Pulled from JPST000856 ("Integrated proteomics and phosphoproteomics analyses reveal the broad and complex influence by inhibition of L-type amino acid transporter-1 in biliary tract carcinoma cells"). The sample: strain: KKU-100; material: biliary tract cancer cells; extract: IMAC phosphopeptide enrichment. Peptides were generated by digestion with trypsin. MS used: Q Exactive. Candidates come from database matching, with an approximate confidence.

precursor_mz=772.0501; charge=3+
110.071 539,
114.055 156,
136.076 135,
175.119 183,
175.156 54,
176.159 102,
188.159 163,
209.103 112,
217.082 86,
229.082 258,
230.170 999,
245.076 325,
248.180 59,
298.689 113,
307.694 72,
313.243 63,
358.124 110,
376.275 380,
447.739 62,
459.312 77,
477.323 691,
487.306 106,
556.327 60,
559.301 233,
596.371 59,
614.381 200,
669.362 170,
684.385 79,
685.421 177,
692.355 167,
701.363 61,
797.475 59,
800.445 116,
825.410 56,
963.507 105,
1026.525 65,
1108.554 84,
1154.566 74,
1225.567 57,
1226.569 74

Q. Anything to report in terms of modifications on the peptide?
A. Yes, it bears acetylation on the N-terminus, phosphorylation on S5, a TMT 6/10/11-plex tag on K7 and a TMT 6/10/11-plex tag on K15.

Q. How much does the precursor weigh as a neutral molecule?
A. Result 2313.128 Da; calc: (m/z − 1.00728) × 3.

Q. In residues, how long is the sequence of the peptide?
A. 15 residues.

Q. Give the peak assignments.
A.
110.071  imm. H
114.055  b1
136.076  imm. Y
209.103  internal AH
217.082  internal DE-CO
229.082  b2
230.170  intact tag
245.076  internal DE
298.689  y3-H2O(2+)
307.694  y3(2+)
358.124  b3
376.275  y1
459.312  y2-H2O
477.323  y2
487.306  internal EK(tmt)
596.371  y3-H2O
614.381  y3
685.421  y4
800.445  y5
963.507  y6
1026.525  b7-H3PO4

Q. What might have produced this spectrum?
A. (ac)-ADELS(ph)EK(tmt)QVYDAHTK(tmt) (prob. 0.98)

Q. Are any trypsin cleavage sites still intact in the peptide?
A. 1 missed: after K7.

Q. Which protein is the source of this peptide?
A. Caveolin-1 (CAV1, Q03135), residues 33 to 47.